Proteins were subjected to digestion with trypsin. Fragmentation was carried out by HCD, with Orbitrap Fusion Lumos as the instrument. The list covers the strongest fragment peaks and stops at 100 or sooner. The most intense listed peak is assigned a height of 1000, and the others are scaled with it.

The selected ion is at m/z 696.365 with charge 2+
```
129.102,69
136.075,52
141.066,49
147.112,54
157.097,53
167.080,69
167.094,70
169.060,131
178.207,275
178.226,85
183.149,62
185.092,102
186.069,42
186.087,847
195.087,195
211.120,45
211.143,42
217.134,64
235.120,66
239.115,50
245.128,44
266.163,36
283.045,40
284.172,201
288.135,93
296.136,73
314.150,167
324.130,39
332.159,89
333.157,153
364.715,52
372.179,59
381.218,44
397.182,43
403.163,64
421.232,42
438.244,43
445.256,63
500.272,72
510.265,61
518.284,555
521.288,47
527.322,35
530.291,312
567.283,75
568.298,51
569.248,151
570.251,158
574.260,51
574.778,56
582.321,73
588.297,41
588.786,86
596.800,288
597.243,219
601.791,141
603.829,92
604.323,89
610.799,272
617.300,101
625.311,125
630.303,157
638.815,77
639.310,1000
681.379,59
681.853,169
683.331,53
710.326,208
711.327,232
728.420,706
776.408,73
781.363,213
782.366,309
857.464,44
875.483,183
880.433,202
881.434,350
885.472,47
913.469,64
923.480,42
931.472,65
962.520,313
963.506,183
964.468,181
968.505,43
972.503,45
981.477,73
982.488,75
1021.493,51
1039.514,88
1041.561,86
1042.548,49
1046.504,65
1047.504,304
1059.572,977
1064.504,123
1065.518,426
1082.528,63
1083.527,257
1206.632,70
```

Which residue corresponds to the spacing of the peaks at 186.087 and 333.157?
Between the peaks lies a gap of 147.070, matching phenylalanine (F), for which the residue mass is 147.068.

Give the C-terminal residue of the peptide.
K, that is, lysine.

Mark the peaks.
ion	m/z
y_1 +K	147.112
y_2 +H	284.172
y_3 +H	421.232
y_4 +P	518.284
y_6 +PL	728.420
y_6++	364.715
y_7 +F	875.483
y_7++	438.244
y_8 +S	962.520
y_9 +P	1059.572
y_9++	530.291
y_10 +F	1206.632
y_10++	603.829
b_2 +AN	186.087
b_3 +F	333.157
y_1-H2O	129.102
y_2-H2O	266.163
y_4-H2O	500.272
y_9-H2O	1041.561
y_9-NH3	1042.548
y_9-H2O++	521.288
b_2-NH3	169.060
int(FPS-H2O)	314.150
int(FPS)	332.159
int(PHH)	372.179
int(PLPH)	445.256

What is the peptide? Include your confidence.
ANFPSFPLPHHK
Estimated probability: 0.99

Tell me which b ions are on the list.
b2 and b3.

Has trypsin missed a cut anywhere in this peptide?
None were missed.

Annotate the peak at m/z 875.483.
m/z 875.483 corresponds to y_7, i.e. the last 7 residues (FPLPHHK), charge 1+.